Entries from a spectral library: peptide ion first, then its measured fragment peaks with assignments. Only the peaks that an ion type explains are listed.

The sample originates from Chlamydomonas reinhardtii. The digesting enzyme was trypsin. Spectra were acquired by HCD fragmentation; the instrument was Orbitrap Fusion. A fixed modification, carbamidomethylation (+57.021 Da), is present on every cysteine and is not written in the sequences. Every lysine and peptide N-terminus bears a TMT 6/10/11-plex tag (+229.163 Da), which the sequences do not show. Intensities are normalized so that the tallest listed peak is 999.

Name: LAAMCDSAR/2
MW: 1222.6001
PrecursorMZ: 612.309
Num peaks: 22
112.0867 89 immonium R-NH3
133.0429 100 immonium C(cam)
158.0923 199 y1-NH3
175.1191 999 y1
229.1296 95 y2-NH3
230.1704 983 whole tag
315.2582 212 a1
316.1620 94 y3-NH3
333.1880 887 y3
343.2544 362 b1
414.2916 266 b2
485.3287 385 b3
603.3038 177 precursor-H2O++
616.3712 390 b4
739.2805 165 y6
776.4026 152 b5
810.3209 202 y7
881.3625 751 y8
891.4280 971 b6
960.4432 89 b7-H2O
978.4587 254 b7
1049.4913 252 b8
ID confidence: 99%